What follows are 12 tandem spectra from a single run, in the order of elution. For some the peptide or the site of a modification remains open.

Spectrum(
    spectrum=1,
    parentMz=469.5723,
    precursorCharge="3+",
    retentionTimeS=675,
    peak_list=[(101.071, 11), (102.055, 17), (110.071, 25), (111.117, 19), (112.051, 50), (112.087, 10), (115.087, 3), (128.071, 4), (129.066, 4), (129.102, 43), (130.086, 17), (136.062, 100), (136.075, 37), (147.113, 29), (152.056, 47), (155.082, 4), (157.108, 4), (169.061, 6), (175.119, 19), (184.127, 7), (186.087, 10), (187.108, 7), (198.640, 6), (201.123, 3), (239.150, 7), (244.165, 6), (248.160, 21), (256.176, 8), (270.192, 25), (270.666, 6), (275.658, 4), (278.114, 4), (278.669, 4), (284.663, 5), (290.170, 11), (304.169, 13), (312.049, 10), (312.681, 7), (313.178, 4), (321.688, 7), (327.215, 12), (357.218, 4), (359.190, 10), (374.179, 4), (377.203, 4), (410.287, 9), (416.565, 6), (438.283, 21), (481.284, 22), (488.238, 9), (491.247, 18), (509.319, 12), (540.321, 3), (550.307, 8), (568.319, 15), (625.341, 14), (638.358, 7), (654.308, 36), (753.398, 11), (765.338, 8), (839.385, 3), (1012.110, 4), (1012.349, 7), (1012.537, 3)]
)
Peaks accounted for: y1-H2O at 129.102, immonium Y at 136.075, y5 at 654.308, y1 at 147.113, b5 at 481.284, y2 at 248.160, y4 at 491.247, y1-NH3 at 130.086, immonium E at 102.055, b6 at 568.319, b7 at 625.341, b7-H2O++ at 304.169, b3 at 327.215, immonium Q at 101.071, b8 at 753.398, y3-H2O at 359.190, immonium R-NH3 at 112.087, y6-NH3 at 765.338, b6-H2O at 550.307, b2 at 256.176, b2-NH3 at 239.150, b6++ at 284.663, b6-H2O++ at 275.658, b7++ at 313.178, y3 at 377.203, a6 at 540.321, y7 at 839.385
Candidate: VRAPGSGQYNETK
Assignment confidence: 99%
Elemental formula: C59H95N19O21
Monoisotopic mass: 1405.6950 Da
Organism: Caulobacter vibrioides
Precursor neutral mass: 1405.695 Da

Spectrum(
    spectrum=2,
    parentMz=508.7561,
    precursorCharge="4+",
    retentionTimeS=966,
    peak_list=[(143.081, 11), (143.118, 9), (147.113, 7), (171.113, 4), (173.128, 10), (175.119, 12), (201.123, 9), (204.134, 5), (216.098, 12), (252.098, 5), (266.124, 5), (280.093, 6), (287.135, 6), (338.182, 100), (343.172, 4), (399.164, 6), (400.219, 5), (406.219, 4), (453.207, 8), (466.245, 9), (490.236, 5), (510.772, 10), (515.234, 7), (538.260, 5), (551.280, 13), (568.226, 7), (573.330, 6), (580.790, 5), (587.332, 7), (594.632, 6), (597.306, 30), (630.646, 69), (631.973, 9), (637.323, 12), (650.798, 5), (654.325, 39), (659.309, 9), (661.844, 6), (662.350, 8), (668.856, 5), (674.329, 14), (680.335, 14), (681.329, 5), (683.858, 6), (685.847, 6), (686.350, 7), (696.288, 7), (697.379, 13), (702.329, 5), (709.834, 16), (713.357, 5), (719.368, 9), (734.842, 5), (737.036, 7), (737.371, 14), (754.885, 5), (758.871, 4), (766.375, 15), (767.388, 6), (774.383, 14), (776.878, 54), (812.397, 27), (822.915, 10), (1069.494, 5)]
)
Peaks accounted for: y2 at 338.182, y16+++ at 630.646, y17+++ at 654.325, y13++ at 774.383, y1 at 175.119, b2 at 143.081, y3 at 453.207, b11++ at 587.332, y6 at 696.288, b12++ at 668.856, y9 at 1069.494, internal GER at 343.172
Candidate: AAGERPQPRPIYGADDYR
Assignment confidence: 99%
Elemental formula: C88H134N28O28
Monoisotopic mass: 2030.9922 Da
Organism: Caulobacter vibrioides
Precursor neutral mass: 2030.995 Da

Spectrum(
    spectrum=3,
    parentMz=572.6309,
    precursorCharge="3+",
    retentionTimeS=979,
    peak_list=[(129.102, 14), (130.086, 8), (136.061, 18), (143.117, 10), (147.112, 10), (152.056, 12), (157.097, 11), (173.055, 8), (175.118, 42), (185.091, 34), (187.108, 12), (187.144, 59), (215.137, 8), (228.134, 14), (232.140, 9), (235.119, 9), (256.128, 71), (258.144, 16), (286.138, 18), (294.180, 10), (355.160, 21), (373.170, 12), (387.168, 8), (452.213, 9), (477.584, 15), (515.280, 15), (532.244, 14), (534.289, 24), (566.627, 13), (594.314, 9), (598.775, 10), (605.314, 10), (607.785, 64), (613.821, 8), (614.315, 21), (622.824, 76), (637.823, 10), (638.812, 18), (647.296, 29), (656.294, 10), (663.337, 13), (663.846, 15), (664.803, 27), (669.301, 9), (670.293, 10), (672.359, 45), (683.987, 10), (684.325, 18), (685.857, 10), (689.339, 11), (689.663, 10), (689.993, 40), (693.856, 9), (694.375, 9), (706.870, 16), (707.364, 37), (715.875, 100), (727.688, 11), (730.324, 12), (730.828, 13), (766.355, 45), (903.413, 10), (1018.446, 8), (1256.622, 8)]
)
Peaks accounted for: y12++ at 715.875, y10++ at 622.824, y11++ at 672.359, y1 at 175.118, y12-NH3++ at 707.364, y14+++ at 534.289, y10-NH3++ at 614.315, b4-H2O at 355.160, b3 at 286.138, b13-H2O++ at 684.325, a3 at 258.144, y12-H2O++ at 706.870, y13+++ at 515.280, y12+++ at 477.584, y11-NH3++ at 663.846, p-H2O+++ at 566.627, b4 at 373.170, y9++ at 594.314, b2 at 173.055, y10-H2O++ at 613.821
Candidate: DGLSVGEQVRENTRR
Assignment confidence: 90%
Elemental formula: C68H118N26O26
Monoisotopic mass: 1714.8711 Da
Organism: Caulobacter vibrioides
Precursor neutral mass: 1714.871 Da

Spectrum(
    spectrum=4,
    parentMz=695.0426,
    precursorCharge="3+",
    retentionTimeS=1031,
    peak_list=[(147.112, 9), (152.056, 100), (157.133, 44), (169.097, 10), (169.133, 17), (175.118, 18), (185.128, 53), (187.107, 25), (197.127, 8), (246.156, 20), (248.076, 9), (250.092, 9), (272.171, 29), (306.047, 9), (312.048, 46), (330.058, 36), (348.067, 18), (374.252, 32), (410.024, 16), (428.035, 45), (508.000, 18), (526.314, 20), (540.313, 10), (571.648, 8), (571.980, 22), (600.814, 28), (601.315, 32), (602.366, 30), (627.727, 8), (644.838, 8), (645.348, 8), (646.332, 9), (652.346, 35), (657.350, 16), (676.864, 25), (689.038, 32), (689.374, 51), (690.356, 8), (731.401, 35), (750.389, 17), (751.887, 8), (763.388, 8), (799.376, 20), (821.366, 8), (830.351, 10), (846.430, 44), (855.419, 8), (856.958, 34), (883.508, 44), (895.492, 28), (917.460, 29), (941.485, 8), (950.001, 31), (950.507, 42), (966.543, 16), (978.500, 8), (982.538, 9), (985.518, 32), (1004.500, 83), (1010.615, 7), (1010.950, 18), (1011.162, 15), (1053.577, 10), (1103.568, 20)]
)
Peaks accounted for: y9 at 1004.500, b2 at 185.128, p-NH3+++ at 689.374, b8 at 883.508, y7 at 846.430, a2 at 157.133, y17++ 13C at 950.507, y6 at 731.401, y15++ at 856.958, y18++ at 985.518, y11++ 13C at 601.315, y3 at 374.252, p-H2O+++ at 689.038, y17++ at 950.001, y5 at 602.366, y8 at 917.460, y11++ at 600.814, internal VS at 187.107, b13++ at 676.864, y10 at 1103.568, internal PV-CO at 169.133, y18+++ at 657.350, internal VS-H2O at 169.097, b10++ at 540.313, y1 at 147.112, internal PV at 197.127, y17-NH3++ at 941.485
Candidate: IAADLRDKPVSADELDRAK
Assignment confidence: 99%
Elemental formula: C88H151N27O31
Monoisotopic mass: 2082.1069 Da
Organism: Caulobacter vibrioides
Precursor neutral mass: 2082.106 Da

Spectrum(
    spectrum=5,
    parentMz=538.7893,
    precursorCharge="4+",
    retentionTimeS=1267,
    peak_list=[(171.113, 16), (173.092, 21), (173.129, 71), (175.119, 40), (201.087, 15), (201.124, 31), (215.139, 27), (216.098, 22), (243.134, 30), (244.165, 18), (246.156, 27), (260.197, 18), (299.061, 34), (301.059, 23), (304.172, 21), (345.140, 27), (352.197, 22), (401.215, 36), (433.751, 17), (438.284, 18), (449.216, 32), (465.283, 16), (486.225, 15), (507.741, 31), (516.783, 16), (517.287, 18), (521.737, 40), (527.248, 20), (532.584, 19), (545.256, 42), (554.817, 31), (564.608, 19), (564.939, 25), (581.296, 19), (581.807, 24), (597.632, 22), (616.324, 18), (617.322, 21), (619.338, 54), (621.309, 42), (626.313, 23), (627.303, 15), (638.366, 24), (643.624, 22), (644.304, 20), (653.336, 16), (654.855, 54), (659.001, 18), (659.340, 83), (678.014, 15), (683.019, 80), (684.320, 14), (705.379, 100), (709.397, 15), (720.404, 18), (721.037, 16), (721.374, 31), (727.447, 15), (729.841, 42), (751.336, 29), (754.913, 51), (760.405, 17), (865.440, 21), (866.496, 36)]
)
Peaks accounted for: y14++ at 705.379, a2 at 173.129, y13++ at 654.855, y12++ at 619.338, y15++ at 754.913, b5 at 545.256, y9 at 866.496, b2 at 201.124, y11++ at 554.817, internal TNE at 345.140, b6-H2O at 626.313, b5-H2O at 527.248, y9++ at 433.751, b6-NH3 at 627.303
Candidate: TVTNEVVTAEELGGARVHAAK
Assignment confidence: 90%
Elemental formula: C91H154N28O32
Monoisotopic mass: 2151.1284 Da
Organism: Caulobacter vibrioides
Precursor neutral mass: 2151.128 Da

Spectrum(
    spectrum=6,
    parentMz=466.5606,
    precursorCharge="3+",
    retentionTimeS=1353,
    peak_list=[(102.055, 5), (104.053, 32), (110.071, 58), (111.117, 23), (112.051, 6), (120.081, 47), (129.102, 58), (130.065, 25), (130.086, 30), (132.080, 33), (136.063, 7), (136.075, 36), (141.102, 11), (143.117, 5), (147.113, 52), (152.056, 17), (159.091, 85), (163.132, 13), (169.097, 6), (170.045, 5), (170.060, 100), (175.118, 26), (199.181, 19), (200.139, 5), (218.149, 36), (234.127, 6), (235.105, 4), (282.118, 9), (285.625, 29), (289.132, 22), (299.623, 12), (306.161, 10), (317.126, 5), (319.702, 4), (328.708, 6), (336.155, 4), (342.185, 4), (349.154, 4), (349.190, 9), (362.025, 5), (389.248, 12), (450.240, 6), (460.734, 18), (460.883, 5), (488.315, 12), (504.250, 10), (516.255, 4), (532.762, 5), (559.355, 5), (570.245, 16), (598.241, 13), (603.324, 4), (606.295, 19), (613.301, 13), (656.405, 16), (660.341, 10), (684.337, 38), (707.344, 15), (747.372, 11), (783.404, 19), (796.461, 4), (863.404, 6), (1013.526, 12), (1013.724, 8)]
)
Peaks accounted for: immonium W at 159.091, y1-H2O at 129.102, immonium H at 110.071, y1 at 147.113, immonium F at 120.081, y6 at 684.337, immonium Y at 136.075, y2 at 218.149, immonium M at 104.053, y1-NH3 at 130.086, y11++ at 606.295, y7 at 783.404, y8++ at 460.734, y5 at 613.301, a2 at 306.161, y9++ at 504.250, y3 at 349.190, internal GSH at 282.118, y4 at 450.240, p-NH3+++ at 460.883, y2-H2O at 200.139, y10++ at 532.762, internal AYT at 336.155, internal AY at 235.105
Candidate: WFGSHVAYTMAK
Assignment confidence: 99%
Elemental formula: C66H92N16O16S
Monoisotopic mass: 1396.6598 Da
Organism: Caulobacter vibrioides
Precursor neutral mass: 1396.660 Da

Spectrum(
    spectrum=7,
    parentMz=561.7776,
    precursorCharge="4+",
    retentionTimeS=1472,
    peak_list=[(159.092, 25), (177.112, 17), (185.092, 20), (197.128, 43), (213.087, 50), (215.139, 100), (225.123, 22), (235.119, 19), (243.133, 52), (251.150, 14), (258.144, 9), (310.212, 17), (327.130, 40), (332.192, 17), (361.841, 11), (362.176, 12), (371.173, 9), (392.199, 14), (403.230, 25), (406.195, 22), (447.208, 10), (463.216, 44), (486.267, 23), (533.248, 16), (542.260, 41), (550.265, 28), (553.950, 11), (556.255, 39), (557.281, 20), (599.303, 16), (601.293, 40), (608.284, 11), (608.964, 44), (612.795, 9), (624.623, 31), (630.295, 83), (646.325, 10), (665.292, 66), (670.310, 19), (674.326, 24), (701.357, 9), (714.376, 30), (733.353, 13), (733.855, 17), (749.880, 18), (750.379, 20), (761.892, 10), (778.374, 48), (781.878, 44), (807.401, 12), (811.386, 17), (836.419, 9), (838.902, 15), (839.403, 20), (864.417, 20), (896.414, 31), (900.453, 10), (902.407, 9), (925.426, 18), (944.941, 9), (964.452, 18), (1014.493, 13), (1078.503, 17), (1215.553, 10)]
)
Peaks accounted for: a2 at 215.139, y16+++ at 630.295, y6 at 665.292, b2 at 243.133, internal PD at 213.087, y7 at 778.374, y13++ at 781.878, y6-CH4SO at 601.293, internal PDN at 327.130, y15++ at 896.414, y7-CH4SO at 714.376, y5 at 550.265, immonium W at 159.092, y4 at 403.230, internal PDNPHL at 674.326, y5-CH4SO at 486.267, b2-H2O at 225.123, b14-NH3++ at 839.403, y13-CH4SO++ 13C at 750.379, y15-CH4SO++ at 864.417, internal PD-CO at 185.092, internal PH at 235.119, y13-CH4SO++ at 749.880, y8 at 964.452, y3 at 332.192, y9 at 1078.503, b12++ at 733.855, internal PHLHN at 599.303, y14++ at 838.902, internal HL at 251.150, y12++ at 733.353, y9-CH4SO at 1014.493, y10++ at 608.284, y8-CH4SO at 900.453, y10 at 1215.553, y2-NH3 at 258.144, y16++ at 944.941, y12-CH4SO++ at 701.357
Candidate: ELIPDNPHLHNWLDM[+15.9949]AGQK
Assignment confidence: 99%
Elemental formula: C99H150N28O30S
Monoisotopic mass: 2243.0793 Da
Organism: Caulobacter vibrioides
Precursor neutral mass: 2243.081 Da

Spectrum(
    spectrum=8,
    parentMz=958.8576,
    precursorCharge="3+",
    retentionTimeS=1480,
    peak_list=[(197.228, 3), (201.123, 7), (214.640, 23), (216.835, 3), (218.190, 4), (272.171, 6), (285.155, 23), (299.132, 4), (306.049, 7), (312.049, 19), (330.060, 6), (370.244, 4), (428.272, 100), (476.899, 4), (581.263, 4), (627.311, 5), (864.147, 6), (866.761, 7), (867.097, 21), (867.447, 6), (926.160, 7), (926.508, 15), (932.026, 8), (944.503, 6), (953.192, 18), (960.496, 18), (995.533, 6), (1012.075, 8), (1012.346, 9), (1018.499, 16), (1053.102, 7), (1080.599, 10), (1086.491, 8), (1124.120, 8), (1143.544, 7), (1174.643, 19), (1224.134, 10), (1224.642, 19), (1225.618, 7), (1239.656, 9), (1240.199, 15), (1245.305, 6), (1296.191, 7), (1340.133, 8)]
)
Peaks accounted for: y3 at 428.272, b3 at 285.155, y3++ at 214.640, b25++ 13C at 1224.642, y23++ at 1174.643, p-NH3+++ at 953.192, y21++ at 1080.599, b25++ at 1224.134, y22++ at 1124.120, b19-NH3++ at 944.503, y19++ at 995.533, b9-H2O at 867.447
Candidate: VGQLETSGLQGVIVRPGNVLEGGADPRR
Assignment confidence: 60%
Not ruled out: other (confidence 40%)
Precursor neutral mass: 2873.551 Da

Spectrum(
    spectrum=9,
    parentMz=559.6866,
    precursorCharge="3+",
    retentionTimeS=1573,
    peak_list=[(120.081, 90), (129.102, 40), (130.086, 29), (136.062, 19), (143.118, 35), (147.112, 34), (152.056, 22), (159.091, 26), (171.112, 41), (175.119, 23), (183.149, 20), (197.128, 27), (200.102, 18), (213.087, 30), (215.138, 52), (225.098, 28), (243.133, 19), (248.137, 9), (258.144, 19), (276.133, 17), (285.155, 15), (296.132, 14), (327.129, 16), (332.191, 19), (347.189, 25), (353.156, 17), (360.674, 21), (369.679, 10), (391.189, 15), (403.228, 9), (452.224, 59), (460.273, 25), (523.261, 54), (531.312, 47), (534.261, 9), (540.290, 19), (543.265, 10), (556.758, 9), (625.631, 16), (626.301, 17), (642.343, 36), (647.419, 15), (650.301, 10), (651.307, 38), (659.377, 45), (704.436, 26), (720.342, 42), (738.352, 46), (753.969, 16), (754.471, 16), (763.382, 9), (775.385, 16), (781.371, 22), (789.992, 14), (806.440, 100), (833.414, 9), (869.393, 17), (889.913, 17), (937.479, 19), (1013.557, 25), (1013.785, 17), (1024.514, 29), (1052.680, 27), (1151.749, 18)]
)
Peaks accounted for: b2 at 171.112, y1-H2O at 129.102, a2 at 143.118, y1 at 147.112, y1-NH3 at 130.086, y9 at 1052.680, y13++ at 704.436, y10 at 1151.749, y14++ 13C at 754.471, y14++ at 753.969, y12++ at 647.419
Candidate: VAVNAAVALERPLLIK
Assignment confidence: 90%
Elemental formula: C77H137N21O20
Monoisotopic mass: 1676.0349 Da
Organism: Caulobacter vibrioides
Precursor neutral mass: 1676.038 Da
Likely interfering peptide: SHAGVAQSMFQALAEK/3 at m/z 558.95, with b2 at 225.098, b3 at 296.132, y3 at 347.189, b4 at 353.156, b5 at 452.224, y4 at 460.273, b6 at 523.261, y5 at 531.312, b8 at 738.352, y7 at 806.440, b9 at 869.393, y8 at 937.479, y9 at 1024.514

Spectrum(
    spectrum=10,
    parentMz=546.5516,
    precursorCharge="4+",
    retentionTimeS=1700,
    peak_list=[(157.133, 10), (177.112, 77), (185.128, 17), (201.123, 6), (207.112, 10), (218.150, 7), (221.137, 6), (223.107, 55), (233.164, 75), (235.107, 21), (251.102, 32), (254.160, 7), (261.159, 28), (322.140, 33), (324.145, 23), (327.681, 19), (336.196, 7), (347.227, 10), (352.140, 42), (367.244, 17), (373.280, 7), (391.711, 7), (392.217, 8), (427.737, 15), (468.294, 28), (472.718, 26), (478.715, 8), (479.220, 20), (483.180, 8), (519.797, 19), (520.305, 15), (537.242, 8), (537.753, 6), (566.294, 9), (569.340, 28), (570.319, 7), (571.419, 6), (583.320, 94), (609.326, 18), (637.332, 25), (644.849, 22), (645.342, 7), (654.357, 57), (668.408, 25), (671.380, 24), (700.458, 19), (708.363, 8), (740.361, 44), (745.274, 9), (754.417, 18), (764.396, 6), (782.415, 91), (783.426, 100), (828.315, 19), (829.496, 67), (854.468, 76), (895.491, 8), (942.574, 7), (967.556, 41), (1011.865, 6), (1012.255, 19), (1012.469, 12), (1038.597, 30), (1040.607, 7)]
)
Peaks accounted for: y7 at 783.426, b5 at 583.320, b7 at 782.415, y8 at 854.468, b6 at 654.357, internal SY-CO at 223.107, y9 at 967.556, internal SYA at 322.140, internal SY at 251.102, y10 at 1038.597, b4 at 468.294, y5 at 569.340, b6-NH3 at 637.332, y6 at 668.408, y12++ at 644.849, internal YA at 235.107, y10++ at 519.797, b6++ at 327.681, a7 at 754.417, internal AL at 185.128, b3 at 367.244, y8++ at 427.737, internal YA-CO at 207.112, internal AL-CO at 157.133, b5-NH3 at 566.294, y7++ at 392.217, b8 at 895.491, y2 at 218.150, b2 at 254.160, b7++ at 391.711, b7-H2O at 764.396, y2-NH3 at 201.123
Candidate: RPLTDAQLSYALADVTHLAK
Assignment confidence: 99%
Elemental formula: C97H159N27O30
Monoisotopic mass: 2182.1746 Da
Organism: Caulobacter vibrioides
Precursor neutral mass: 2182.177 Da

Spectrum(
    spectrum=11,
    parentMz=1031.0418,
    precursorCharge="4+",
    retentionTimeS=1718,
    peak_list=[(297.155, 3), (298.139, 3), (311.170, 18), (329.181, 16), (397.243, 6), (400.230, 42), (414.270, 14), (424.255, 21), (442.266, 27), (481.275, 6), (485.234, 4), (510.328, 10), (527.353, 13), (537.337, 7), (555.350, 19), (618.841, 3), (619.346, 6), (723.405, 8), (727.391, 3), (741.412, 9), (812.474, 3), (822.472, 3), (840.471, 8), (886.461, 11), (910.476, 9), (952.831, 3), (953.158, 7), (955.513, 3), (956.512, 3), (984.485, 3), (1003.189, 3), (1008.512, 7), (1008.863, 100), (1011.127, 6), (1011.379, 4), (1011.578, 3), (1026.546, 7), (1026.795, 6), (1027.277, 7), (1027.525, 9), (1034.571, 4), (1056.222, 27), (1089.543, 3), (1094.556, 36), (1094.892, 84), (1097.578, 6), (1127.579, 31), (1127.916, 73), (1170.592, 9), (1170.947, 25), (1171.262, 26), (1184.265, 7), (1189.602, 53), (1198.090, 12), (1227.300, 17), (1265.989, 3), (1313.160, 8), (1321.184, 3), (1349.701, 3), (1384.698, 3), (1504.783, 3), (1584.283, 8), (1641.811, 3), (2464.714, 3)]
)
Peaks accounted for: y28+++ at 1008.863, y31+++ 13C at 1094.892, y32+++ 13C at 1127.916, y34+++ at 1189.602, y3 at 400.230, y31+++ at 1094.556, y32+++ at 1127.579, y30+++ at 1056.222, b5 at 442.266, b5-H2O at 424.255, b6 at 555.350, b4-H2O at 311.170, y35+++ at 1227.300, b4 at 329.181, a5 at 414.270, a6 at 527.353, y24+++ at 886.461, y33+++ at 1170.592, b8 at 741.412, b28-H2O++ at 1313.160, b8-H2O at 723.405, b9 at 840.471, b11 at 1026.546, y26+++ 13C at 953.158, b6-H2O at 537.337, b12 at 1097.578, b9-H2O at 822.472, b10 13C at 956.512, b10 at 955.513, internal EAP at 298.139, y10++ at 618.841, internal PAQ at 297.155, y26+++ at 952.831
Candidate: GLSALLGEVDAAPAQAPGEQLGGSREAPIEILQRNPDQPR
Assignment confidence: 90%
Elemental formula: C176H290N54O60
Monoisotopic mass: 4120.1301 Da
Organism: Caulobacter vibrioides
Precursor neutral mass: 4120.138 Da

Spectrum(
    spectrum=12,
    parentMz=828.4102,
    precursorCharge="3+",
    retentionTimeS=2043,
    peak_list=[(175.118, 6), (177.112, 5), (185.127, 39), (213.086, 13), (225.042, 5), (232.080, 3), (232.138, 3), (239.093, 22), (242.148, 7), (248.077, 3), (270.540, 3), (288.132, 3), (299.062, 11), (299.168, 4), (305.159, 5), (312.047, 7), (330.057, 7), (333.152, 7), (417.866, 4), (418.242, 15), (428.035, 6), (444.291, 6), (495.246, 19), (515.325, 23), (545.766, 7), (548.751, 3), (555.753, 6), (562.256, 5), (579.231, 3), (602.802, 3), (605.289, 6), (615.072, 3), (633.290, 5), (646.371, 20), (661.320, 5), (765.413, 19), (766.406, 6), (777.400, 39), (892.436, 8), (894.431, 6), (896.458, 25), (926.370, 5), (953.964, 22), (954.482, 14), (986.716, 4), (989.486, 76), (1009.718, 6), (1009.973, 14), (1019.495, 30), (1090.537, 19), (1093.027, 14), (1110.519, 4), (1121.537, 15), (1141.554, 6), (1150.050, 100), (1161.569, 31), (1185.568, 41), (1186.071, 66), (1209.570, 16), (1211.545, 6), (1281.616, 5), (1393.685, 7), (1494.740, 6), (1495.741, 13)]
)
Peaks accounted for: y21++ at 1150.050, y9 at 989.486, y22++ 13C at 1186.071, y22++ at 1185.568, b2 at 185.127, y7 at 777.400, y11 at 1161.569, y18++ at 1019.495, y16++ at 896.458, y5 at 515.325, y17++ at 953.964, y6 at 646.371, y10 at 1090.537, y9++ at 495.246, y14++ at 765.413, b11 at 1209.570, y20++ at 1121.537, y19++ at 1093.027, internal PD at 213.086, y8 at 892.436, internal AGGF at 333.152, b13 at 1393.685, b3 at 242.148, y10++ at 545.766, b14 at 1494.740, b11++ at 605.289, y4 at 444.291, b10++ at 555.753, y1 at 175.118, b4 at 299.168, y2 at 232.138
Candidate: IAGGFMDFDRVIATPDMMALVGR
Assignment confidence: 99%
Elemental formula: C109H175N29O31S3
Monoisotopic mass: 2482.2171 Da
Organism: Caulobacter vibrioides
Precursor neutral mass: 2482.209 Da

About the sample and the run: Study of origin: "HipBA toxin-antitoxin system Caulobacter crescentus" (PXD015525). This one is from Caulobacter vibrioides NA1000. Sample conditions: strain: NA1000; material: cells; genotype: wild type; time: exponential phase; medium: PYE; extract: SCX fraction, IMAC phosphopeptide enrichment. The digesting enzyme was trypsin. The instrument was Q Exactive, and the fragmentation method was HCD.